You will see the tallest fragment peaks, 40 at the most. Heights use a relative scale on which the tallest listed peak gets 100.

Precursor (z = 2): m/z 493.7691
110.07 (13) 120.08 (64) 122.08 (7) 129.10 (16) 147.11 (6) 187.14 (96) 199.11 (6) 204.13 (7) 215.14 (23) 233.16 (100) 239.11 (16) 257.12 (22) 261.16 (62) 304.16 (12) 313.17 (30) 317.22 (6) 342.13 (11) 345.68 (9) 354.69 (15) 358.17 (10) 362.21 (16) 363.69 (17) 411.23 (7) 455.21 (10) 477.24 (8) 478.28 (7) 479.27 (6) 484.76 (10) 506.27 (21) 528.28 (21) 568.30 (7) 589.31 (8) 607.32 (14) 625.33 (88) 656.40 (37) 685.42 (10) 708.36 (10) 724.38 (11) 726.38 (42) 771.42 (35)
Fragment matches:
110.07 → H immonium
120.08 → F immonium
187.14 → internal-LT-CO
199.11 → internal-TP
215.14 → internal-LT
233.16 → a2
239.11 → y2-H2O
257.12 → y2
261.16 → b2
304.16 → y6-H2O²⁺
313.17 → y6²⁺
354.69 → y7-H2O²⁺
358.17 → y3
362.21 → b3
363.69 → y7²⁺
411.23 → y8-H2O²⁺
484.76 → precursor-H2O²⁺
506.27 → internal-PGLTH
528.28 → y5
607.32 → y6-H2O
625.33 → y6
708.36 → y7-H2O
726.38 → y7
Match: FLTPGLTHT - 0.99
Modifications: none; Precursor mass error: +0.4 ppm; Explained intensity: 78%; Bonds covered: 5 of 8; Protein match: Sperm microtubule inner protein 6 (SPMIP6, Q8NCR6); Protein's organism: Homo sapiens; Precursor neutral mass: 985.524 Da; Residues the ladder does not order: F1-L2, G5-L6, H8-T9

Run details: The origin of the sample is Homo sapiens. MS2 fragmentation method: HCD.